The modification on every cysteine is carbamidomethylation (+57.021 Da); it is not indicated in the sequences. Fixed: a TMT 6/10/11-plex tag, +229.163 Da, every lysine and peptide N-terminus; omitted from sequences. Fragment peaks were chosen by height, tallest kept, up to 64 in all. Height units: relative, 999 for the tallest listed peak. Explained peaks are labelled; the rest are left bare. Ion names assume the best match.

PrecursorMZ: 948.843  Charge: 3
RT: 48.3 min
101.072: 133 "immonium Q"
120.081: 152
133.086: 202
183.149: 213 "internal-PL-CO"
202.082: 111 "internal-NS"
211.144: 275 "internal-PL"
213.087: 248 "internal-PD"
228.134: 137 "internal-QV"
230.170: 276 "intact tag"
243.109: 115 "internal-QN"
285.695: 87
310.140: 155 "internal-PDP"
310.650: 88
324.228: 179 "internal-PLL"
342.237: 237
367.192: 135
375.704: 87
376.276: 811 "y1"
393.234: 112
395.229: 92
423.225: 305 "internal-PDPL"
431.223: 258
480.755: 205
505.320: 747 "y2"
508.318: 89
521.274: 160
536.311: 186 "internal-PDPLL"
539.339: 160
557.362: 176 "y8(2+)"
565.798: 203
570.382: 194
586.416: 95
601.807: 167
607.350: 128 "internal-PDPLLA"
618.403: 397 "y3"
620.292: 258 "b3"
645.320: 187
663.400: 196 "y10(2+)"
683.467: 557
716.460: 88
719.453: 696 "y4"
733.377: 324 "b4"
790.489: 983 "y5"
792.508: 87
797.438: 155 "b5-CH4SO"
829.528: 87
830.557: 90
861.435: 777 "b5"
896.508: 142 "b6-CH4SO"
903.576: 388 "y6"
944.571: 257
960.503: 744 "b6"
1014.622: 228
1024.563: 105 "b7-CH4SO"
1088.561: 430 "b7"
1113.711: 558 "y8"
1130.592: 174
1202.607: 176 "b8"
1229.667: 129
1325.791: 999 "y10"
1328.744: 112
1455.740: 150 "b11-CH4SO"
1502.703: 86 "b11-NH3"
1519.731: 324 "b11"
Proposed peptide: DQM[+15.9949]LQVQNSTEPDPLLATLEK
Posterior probability: 99%
Runners-up: -
Modified residues: oxidation on M3; Molecular formula: C117[13C]8H208N28[15N]2O42S; Share of listed intensity explained: 72%

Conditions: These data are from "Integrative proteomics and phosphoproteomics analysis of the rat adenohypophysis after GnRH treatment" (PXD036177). The material is from Rattus norvegicus. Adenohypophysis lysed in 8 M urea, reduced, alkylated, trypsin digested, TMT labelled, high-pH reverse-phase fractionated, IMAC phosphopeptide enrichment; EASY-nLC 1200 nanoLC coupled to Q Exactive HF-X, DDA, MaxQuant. Recorded for this sample: material: adenohypophysis; multiplexed conditions: negative control and GnRH (gonadorelin) treated. The peptides come from proteins digested with trypsin. Tandem mass spectra were obtained by HCD.